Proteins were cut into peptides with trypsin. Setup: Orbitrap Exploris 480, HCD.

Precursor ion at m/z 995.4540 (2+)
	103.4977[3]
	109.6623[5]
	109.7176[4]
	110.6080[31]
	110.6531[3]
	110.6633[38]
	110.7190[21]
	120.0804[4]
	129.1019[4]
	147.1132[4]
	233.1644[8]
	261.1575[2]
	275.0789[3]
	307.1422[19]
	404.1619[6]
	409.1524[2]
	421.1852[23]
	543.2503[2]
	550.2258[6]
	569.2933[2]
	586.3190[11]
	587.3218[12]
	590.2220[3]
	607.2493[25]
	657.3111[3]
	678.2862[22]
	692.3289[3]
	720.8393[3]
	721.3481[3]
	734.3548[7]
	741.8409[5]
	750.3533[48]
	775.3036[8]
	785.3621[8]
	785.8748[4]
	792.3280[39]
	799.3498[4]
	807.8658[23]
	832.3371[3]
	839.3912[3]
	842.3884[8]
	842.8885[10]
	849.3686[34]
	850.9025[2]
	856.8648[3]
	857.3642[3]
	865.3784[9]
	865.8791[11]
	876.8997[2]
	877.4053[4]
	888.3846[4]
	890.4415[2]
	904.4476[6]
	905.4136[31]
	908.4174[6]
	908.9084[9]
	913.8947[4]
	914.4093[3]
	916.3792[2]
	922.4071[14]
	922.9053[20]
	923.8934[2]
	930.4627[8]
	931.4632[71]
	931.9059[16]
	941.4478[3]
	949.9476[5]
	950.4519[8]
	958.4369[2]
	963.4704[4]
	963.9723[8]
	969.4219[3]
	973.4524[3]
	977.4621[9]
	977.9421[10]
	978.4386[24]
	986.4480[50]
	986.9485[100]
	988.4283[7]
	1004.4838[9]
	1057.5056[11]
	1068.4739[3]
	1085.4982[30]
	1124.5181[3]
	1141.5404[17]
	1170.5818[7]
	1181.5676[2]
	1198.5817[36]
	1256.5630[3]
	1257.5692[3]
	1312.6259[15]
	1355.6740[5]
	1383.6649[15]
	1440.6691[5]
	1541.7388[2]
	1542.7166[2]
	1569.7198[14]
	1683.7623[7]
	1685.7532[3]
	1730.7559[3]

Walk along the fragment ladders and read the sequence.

With a charge of 2+, the precursor at m/z 995.4540 amounts to 1988.893 Da as a neutral molecule.

y fragments, read from the C-terminus, starting with one water and one proton (19.018):
y1 147.1132: +128.0954 = K
y2 307.1422: +160.0290 = C(+57.02)
y3 421.1852: +114.0430 = N
y4 550.2258: +129.0406 = E
y5 607.2493: +57.0235 = G
y6 678.2862: +71.0369 = A
y7 792.3280: +114.0418 = N
y8 905.4136: +113.0856 = L/I
y9 1004.4838: +99.0702 = V
y10 1141.5404: +137.0566 = H
y11 1256.5630: +115.0226 = D
From: last y ion; to: whole peptide (MH+); difference: 733.34 = a gap, left open

The b-ion series, read from the N-terminus, with a start of 1.007 (one proton):
b2 261.1575: +260.1502 = possibly F + L/I
b? 734.3548: +473.1973 = a gap, left open
b? 849.3686: +115.0138 = D
b? 1085.4982: +236.1296 = possibly H + V
b? 1198.5817: +113.0835 = L/I
b? 1312.6259: +114.0442 = N
b? 1383.6649: +71.0390 = A
b? 1440.6691: +57.0042 = G
b? 1569.7198: +129.0507 = E
b? 1683.7623: +114.0425 = N
End of the b ladder to MH+ - H2O: 288.13 = possibly C(+57.02) + K

These singly charged ions give only part of the sequence: [260.1502][473.1973]DHVLNAGENC(+57.02)K. L is written for L/I.

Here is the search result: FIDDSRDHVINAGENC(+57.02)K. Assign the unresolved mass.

260.1502 = FI (calculated 260.152)
473.1973 = DDSR (calculated 473.187)
Total: 1988.901 Da calculated, 1988.893 Da from the precursor.

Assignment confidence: 0.99
Assigned peaks: imm. F = 120.08, y1-H2O = 129.10, y1 = 147.11, a2 = 233.16, b2 = 261.16, internal NC(+57.02) = 275.08, y2 = 307.14, y3-NH3 = 404.16, y3 = 421.19, b9^2 = 543.25, y4 = 550.23, y5-NH3 = 590.22, y5 = 607.25, y6 = 678.29, b12^2 = 692.33, b13^2 = 720.84, b6 = 734.35, y13-NH3^2 = 741.84, y13^2 = 750.35, y7-NH3 = 775.30, b14^2 = 785.36, y7 = 792.33, y14-NH3^2 = 799.35, y14^2 = 807.87, b7-NH3 = 832.34, b15^2 = 842.39, b15^2 isotope = 842.89, b7 = 849.37, y15-NH3^2 = 856.86, y15-NH3^2 isotope = 857.36, y15^2 = 865.38, y15^2 isotope = 865.88, y8-NH3 = 888.38, y8 = 905.41, b16-NH3^2 = 913.89, b16^2 = 922.41, b16^2 isotope = 922.91, parent-NH3^2 = 986.95, y9 = 1004.48, a9 = 1057.51, b9-NH3 = 1068.47, b9 = 1085.50, y10-NH3 = 1124.52, y10 = 1141.54, a10 = 1170.58, b10-NH3 = 1181.57, b10 = 1198.58, y11 = 1256.56, y11 isotope = 1257.57, b11 = 1312.63, a12 = 1355.67, b12 = 1383.66, b13 = 1440.67, a14 = 1541.74, b14 = 1569.72, b15 = 1683.76